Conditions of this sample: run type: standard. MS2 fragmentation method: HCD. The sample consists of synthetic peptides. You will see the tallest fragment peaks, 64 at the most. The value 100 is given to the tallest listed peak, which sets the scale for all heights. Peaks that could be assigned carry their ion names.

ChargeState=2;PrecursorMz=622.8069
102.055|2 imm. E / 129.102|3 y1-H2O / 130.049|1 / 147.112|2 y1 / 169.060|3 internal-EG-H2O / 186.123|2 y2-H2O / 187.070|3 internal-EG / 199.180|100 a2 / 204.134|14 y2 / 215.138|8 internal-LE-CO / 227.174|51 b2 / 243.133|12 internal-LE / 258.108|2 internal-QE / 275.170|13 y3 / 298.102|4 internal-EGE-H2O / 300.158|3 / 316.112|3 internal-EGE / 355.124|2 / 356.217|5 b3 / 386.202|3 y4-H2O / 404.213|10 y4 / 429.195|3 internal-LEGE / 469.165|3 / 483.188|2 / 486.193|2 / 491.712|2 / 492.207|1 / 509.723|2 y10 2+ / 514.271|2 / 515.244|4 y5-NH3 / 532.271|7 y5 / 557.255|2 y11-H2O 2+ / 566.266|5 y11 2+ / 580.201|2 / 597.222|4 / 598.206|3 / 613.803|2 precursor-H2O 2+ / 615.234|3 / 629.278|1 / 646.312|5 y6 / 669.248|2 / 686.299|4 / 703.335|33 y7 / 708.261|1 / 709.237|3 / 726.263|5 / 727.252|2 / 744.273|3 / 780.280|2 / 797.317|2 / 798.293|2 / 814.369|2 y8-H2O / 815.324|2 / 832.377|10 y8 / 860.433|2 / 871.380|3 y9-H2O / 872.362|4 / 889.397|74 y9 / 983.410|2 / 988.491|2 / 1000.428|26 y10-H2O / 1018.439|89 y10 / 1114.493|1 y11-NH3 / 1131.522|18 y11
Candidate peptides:
1. ILEGEGNQEAGK 0.99
PTMs: none | Chemical formula: C51H85N15O21 | Precursor error: -4.2 ppm | Bonds covered: 11 of 11 | Order taken from the database: none